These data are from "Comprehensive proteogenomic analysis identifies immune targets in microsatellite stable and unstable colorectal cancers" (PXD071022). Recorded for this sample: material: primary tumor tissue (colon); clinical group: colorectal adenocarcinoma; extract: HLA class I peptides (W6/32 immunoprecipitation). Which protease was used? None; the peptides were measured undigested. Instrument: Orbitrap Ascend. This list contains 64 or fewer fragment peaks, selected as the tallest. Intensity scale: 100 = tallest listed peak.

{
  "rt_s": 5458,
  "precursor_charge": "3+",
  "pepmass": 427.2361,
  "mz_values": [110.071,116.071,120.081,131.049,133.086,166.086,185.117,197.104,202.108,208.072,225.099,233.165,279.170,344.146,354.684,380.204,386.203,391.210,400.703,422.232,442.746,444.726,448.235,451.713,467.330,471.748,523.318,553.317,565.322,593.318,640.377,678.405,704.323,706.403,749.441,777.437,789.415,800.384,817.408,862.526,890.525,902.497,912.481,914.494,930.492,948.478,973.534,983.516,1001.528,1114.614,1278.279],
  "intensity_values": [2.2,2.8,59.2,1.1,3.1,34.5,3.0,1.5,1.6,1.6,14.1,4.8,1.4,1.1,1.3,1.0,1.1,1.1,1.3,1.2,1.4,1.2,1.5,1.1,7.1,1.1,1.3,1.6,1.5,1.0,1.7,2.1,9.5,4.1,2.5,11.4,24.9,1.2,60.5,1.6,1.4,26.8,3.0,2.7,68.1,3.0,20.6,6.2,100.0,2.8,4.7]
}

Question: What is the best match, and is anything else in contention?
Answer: {"SHHREGLLAIF": "confident, 99%"}

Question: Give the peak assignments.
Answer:
* 110.071 = Imm-H
* 120.081 = Imm-F
* 166.086 = y1
* 197.104 = a2
* 225.099 = b2
* 279.170 = y2
* 344.146 = b3-H2O
* 704.323 = b6
* 789.415 = a7
* 800.384 = b7-NH3
* 817.408 = b7
* 902.497 = a8
* 912.481 = b8-H2O
* 930.492 = b8
* 973.534 = a9
* 983.516 = b9-H2O
* 1001.528 = b9
* 1114.614 = b10

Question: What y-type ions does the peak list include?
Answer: y1 and y2.